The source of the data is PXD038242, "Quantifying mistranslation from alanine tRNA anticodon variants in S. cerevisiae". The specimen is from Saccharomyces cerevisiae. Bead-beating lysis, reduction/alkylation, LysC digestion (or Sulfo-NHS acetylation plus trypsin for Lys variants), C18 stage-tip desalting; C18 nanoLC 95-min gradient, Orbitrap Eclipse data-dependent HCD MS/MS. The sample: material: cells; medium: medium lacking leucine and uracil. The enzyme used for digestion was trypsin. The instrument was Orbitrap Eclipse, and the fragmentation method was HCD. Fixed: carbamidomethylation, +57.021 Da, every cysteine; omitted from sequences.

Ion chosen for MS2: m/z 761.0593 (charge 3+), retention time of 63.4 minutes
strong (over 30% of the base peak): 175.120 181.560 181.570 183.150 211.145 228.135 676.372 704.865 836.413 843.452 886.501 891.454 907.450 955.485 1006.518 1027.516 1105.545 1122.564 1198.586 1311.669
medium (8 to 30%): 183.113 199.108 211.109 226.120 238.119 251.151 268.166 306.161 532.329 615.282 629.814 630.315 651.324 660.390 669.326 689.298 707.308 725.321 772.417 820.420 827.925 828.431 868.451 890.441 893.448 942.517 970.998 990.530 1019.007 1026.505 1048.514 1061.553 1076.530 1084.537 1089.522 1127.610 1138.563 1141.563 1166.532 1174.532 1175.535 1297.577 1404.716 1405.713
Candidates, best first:
* LNNNGIHINNK(carb)VACQLIM(ox)R | 85%
* something unlisted | 15%
PTMs: carbamylation on K11 and oxidation on M18
Elemental formula: C94H161N33O29S2
Theoretical neutral mass: 2280.1579 Da
Precursor error: -0.8 ppm
Intensity explained: 31%
Bonds covered: 10 of 18
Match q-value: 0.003
Order not shown by the fragments: N3-I6, H7-I8, N10-K11, Q15-M18
Assigned peaks: y_7 = 907.450, y_7-CH4SO = 843.452, y_1 = 175.120, y_8 = 1006.518, y_6 = 836.413, b_2 = 228.135, y_17++ = 1027.516, y_5 = 676.372, y_18++ = 1084.537, b_9 = 990.530, b_2-NH3 = 211.109, y_11 = 1405.713, y_8-CH4SO = 942.517, y_17-NH3++ = 1019.007, y_13++ = 828.431, b_11-NH3++ isotope = 630.315, y_6-CH4SO = 772.417, b_11-NH3++ = 629.814